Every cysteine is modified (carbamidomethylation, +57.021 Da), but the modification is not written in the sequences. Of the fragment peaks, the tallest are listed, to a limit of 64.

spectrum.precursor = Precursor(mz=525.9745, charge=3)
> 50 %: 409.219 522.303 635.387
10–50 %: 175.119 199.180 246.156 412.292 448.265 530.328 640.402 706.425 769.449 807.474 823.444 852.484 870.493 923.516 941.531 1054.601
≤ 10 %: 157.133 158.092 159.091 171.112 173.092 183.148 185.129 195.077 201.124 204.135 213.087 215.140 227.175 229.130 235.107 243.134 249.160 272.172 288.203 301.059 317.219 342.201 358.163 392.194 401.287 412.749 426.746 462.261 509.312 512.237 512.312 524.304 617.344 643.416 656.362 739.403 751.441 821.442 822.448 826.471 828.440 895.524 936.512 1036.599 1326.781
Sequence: KGLIDLETALLYAR (confident, 99%)
Error: -1.0 ppm | Intensity explained: 80% | Backbone bonds with an ion: 9 of 13 | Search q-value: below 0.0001 | Taxon: Aquifex aeolicus | Precursor neutral mass: 1574.902 Da | Order not shown by the fragments: K1-I4, D5-L6
Fragment matches:
157.133	internal-AL-28
158.092	y1-17
171.112	internal-GL
173.092	internal-TA
175.119	y1
185.129	internal-AL
199.180	internal-LI-28
215.140	internal-LE-28
227.175	internal-LI
229.130	y2-17
235.107	internal-YA
243.134	internal-LE
246.156	y2
342.201	internal-LID
358.163	internal-DLE
392.194	y3-17
409.219	y3
412.292	b4
426.746	b8-18(2+)
462.261	b9-18(2+)
509.312	b5-18
522.303	y4
635.387	y5
640.402	b6
706.425	y6
751.441	b7-18
769.449	b7
807.474	y7
852.484	b8-18
870.493	b8
923.516	b9-18
936.512	y8
941.531	b9
1036.599	b10-18

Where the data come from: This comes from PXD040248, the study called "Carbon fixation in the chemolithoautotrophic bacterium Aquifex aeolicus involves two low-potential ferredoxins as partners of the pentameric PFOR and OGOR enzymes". The sample was sourced from Aquifex aeolicus. Cleavage enzyme: trypsin. Instrument used: Q Exactive. Fragmentation used: HCD.